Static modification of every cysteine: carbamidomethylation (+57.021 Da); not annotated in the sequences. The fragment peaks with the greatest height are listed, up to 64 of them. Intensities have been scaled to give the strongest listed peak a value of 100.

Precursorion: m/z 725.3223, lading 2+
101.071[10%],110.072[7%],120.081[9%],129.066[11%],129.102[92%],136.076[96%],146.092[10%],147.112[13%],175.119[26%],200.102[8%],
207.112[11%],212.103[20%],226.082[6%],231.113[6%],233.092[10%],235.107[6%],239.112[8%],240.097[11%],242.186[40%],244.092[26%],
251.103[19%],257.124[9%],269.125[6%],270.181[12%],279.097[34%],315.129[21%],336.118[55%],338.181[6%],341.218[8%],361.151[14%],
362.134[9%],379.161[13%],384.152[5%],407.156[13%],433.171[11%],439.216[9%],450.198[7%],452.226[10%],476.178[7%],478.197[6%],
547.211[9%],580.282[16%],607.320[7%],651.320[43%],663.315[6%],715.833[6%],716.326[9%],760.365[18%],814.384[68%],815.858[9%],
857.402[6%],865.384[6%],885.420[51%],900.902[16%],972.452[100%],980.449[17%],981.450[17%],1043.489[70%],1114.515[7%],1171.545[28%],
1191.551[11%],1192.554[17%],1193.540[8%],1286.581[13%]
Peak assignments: 972.452 (y8), 136.076 (immonium Y), 1043.489 (y9), 814.384 (y6), 336.118 (b3), 885.420 (y7), 651.320 (y5), 279.097 (b2), 1171.545 (y11), 244.092 (int(DGA)), 175.119 (y1), 315.129 (int(DGAA)), 251.103 (a2), 580.282 (y4), 1286.581 (y12), 407.156 (b4), 379.161 (a4), 207.112 (int(AY-CO)), 129.066 (int(GA)), 452.226 (y3), 101.071 (immonium Q), 547.211 (b6-H2O), 200.102 (int(AQ)), 450.198 (a5), 478.197 (b5), 338.181 (y2), 235.107 (int(AY))
ID: YDGAASAYAQNYR
Conf.: firm, 99%
Modified residues: none; Formula: C63H88N18O22; Monoisotopic mass: 1448.6321 Da; Mass error: -1.4 ppm; Residues the ladder does not order: none

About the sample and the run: The sample was sourced from Homo sapiens. Sample details: run type: fraction series; strain: Hep3B; material: cells; health: hepatocellular carcinoma; method: Q Exactive, data-dependent LC-MS/MS; fraction: fraction 20. The fragmentation method was HCD.